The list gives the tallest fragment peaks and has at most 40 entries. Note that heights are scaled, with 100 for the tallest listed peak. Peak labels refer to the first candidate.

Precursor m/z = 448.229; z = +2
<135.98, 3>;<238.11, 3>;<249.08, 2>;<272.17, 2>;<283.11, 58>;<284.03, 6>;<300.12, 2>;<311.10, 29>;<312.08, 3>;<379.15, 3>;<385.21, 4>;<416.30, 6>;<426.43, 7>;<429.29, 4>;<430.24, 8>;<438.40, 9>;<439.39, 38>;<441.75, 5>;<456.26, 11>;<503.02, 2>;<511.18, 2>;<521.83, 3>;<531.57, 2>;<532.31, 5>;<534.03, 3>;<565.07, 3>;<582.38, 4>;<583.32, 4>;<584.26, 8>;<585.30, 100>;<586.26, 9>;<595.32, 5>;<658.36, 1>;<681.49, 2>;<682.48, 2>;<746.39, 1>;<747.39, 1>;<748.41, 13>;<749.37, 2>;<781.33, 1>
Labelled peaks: 238.11 y2, 385.21 y3, 456.26 y4, 585.30 y5, 748.41 y6, 311.10 b2, 511.18 b4, 658.36 b5, 283.11 a2, 439.39 parent-H2O²⁺, 135.98 immonium Y, 586.26 y5 isotope, 749.37 y6 isotope
Sequence: FYEAFSK(+4), very high
Molecular formula: C44H54[2H]4N8O12
Explained intensity: 73%
Bonds covered: 5 of 6
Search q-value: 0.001
Organism: Homo sapiens
Observed mass: 894.443 Da

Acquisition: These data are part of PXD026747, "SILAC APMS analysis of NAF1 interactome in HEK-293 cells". This sample is of Homo sapiens origin. Sample details: strain: Flp-In T-REx 293; material: cells; time: 3 h induction. Proteins were subjected to digestion with trypsin. MS/MS acquired on LTQ Orbitrap Elite. Fragments were measured at unit resolution, so match them within 0.5 m/z.